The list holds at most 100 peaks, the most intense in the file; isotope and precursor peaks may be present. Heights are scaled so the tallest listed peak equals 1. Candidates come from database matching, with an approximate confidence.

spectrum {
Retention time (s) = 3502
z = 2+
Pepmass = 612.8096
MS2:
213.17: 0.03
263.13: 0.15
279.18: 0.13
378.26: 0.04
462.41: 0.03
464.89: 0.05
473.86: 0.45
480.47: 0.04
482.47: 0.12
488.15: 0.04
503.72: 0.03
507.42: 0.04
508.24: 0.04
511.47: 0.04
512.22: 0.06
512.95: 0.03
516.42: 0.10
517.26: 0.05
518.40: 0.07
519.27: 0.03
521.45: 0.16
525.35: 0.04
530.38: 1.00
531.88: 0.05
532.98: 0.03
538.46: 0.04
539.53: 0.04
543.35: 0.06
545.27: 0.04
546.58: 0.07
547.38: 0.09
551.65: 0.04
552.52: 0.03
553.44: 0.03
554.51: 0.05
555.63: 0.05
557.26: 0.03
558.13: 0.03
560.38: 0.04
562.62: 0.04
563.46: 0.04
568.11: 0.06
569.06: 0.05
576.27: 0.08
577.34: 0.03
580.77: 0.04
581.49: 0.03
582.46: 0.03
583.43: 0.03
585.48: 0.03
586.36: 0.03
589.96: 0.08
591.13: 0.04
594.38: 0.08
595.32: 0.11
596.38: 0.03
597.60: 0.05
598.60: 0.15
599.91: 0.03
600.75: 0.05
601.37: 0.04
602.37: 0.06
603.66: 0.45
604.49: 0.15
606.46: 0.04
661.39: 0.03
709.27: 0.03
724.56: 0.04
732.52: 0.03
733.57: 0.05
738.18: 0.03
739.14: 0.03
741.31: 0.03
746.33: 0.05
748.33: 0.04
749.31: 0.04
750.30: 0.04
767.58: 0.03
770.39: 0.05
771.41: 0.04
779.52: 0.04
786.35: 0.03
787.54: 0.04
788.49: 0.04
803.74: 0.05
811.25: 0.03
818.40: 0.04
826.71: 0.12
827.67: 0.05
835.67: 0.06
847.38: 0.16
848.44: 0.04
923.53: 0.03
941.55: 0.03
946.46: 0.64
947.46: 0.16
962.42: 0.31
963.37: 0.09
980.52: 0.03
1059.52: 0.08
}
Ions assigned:
mz,ion
279.18,y(2) +IF
378.26,y(3) +V
748.33,b(8)
847.38,b(9) +V
946.46,b(10) +V
473.86,b(10)^2
1059.52,b(11) +I
530.38,b(11)^2
521.45,b(11)-H2O^2
603.66,prec-H2O^2
848.44,b(9) isotope
947.46,b(10) isotope
Candidate peptides:
- SADDKSGSVVIF [99%]
Chemical formula: C53H85N13O20 | Calculated monoisotopic mass: 1223.6034 Da | Precursor mass error: +1.0 ppm | Cleavages seen: 4 of 11 | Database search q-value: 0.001 | From protein: Pepsin A-5 (PGA5, P0DJD9) | Taxon: Homo sapiens | Order taken from the database: S1-S8

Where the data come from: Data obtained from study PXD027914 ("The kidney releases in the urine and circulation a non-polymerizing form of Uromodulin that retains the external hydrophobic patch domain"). The analysed material came from Homo sapiens. The sample: method: Orbitrap Fusion Lumos, chymotrypsin digest, CID. Peptides were generated by digestion with chymotrypsin. The fragmentation method was CID. Fragments were measured at unit resolution, so match them within 0.5 m/z.